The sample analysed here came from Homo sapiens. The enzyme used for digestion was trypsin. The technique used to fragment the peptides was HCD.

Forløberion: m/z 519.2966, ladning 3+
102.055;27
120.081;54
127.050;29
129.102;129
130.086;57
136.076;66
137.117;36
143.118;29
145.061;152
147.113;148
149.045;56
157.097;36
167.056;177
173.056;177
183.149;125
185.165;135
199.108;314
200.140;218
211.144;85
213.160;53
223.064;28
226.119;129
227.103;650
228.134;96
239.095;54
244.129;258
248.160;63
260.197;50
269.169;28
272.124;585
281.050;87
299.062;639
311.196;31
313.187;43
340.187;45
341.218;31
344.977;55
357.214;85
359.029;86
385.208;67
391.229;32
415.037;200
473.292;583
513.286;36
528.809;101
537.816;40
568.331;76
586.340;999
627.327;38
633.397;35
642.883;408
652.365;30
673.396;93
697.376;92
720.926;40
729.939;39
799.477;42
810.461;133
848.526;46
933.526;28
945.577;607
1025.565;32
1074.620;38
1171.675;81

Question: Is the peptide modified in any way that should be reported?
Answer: Yes, as follows: deamidation on N1.

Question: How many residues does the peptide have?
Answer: It contains 14 residues.

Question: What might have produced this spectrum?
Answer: N[Deamidated]GVIPEPSKLPYIK
Estimated confidence: confident

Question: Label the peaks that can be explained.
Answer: [(102.055, "imm E"), (129.102, "y1-18"), (130.086, "y1-17"), (136.076, "imm Y"), (145.061, "a2"), (147.113, "y1"), (157.097, "internal-GV"), (173.056, "b2"), (183.149, "internal-IP-28"), (185.165, "internal-VI-28"), (199.108, "internal-PE-28"), (211.144, "internal-IP"), (213.160, "internal-VI"), (227.103, "internal-PE"), (244.129, "a3"), (260.197, "y2"), (272.124, "b3"), (313.187, "internal-PSK"), (340.187, "internal-IPE"), (357.214, "a4"), (385.208, "b4"), (473.292, "y8^2+"), (528.809, "y9-18^2+"), (537.816, "y9^2+"), (586.340, "y10^2+"), (633.397, "y5"), (642.883, "y11^2+"), (652.365, "internal-PEPSKL"), (720.926, "y13^2+"), (848.526, "y7"), (945.577, "y8"), (1074.620, "y9"), (1171.675, "y10")]

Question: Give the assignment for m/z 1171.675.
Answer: That's y10 at m/z 1171.675, in other words the last 10 residues (PEPSKLPYIK), charge 1+.

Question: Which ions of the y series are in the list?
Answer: y1, y2, y5, y7, y8, y9, y10, y11 and y13.

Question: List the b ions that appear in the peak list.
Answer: b2, b3 and b4.